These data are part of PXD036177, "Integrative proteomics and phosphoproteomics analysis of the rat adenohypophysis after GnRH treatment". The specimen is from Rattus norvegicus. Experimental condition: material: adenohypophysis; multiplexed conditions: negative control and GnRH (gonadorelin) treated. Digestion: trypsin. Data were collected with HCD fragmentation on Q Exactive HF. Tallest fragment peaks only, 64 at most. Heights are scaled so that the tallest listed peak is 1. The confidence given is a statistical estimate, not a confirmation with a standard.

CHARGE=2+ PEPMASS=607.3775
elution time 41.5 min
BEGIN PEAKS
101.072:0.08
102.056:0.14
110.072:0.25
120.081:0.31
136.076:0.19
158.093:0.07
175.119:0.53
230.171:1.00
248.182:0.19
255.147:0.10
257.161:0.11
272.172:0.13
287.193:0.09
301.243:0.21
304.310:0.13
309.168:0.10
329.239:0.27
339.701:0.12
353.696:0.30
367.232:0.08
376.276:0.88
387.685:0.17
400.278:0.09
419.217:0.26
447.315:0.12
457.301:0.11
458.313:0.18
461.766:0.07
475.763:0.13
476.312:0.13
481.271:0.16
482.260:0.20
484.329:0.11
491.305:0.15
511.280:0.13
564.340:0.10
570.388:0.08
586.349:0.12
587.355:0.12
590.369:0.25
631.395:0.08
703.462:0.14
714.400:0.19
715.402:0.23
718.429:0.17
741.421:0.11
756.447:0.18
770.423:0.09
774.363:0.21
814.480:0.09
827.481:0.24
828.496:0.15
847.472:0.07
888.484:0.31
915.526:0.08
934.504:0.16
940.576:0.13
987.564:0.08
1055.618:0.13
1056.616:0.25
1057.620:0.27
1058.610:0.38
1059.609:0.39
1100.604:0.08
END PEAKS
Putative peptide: (tmt)-GIGLGEALVR - 0.99
Modifications: a TMT 6/10/11-plex tag on the N-terminus
Molecular formula: C51[13C]4H97N14[15N]O15
Theoretical neutral mass: 1212.7393 Da
Precursor error: +0.9 ppm
Share of listed intensity explained: 26%
Bonds covered: 9 of 9
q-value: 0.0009
Neutral mass: 1212.740 Da
Residues whose order the peaks leave open: none
Peak identities:
- 102.056: imm. E
- 158.093: y1-NH3
- 175.119: y1
- 230.171: whole tag
- 257.161: y2-NH3
- 287.193: b1
- 400.278: b2
- 457.301: b3
- 458.313: y4
- 570.388: b4
- 587.355: y5
- 756.447: b6
- 814.480: y8
- 827.481: b7
- 940.576: b8